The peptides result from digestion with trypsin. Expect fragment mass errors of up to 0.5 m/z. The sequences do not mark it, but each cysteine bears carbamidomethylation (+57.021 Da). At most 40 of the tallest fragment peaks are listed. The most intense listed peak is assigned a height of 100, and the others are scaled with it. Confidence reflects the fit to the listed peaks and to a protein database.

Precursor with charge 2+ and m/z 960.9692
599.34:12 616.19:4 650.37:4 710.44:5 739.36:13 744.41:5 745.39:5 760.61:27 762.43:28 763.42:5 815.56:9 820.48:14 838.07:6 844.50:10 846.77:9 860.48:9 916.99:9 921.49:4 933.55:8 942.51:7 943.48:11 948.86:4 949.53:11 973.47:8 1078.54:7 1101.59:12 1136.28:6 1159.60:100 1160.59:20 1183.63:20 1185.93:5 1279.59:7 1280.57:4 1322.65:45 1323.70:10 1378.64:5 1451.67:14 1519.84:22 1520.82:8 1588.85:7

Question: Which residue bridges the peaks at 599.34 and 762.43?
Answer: They sit 163.09 apart, and that matches tyrosine (Y) (residue mass 163.06).

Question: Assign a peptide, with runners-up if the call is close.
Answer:
1. VEQLEYPELGMEAVWK, confident, 99%

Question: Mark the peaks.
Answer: 599.34 (b5+), 744.41 (b6-H2O+), 762.43 (b6+), 763.42 (y6+), 820.48 (y7+), 838.07 (y14-H2O++), 933.55 (y8+), 1101.59 (b9+), 1159.60 (y10+), 1160.59 (y10+ M+1), 1322.65 (y11+), 1323.70 (y11+ M+1), 1451.67 (y12+), 1588.85 (b14+)

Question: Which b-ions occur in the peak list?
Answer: b5, b6, b9 and b14.

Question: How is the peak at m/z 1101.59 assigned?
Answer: The signal at m/z 1101.59 is annotated b9+: the first 9 residues (VEQLEYPEL), charge 1+.

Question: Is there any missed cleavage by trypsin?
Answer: Zero.

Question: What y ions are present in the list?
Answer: y6, y7, y8, y10, y11 and y12.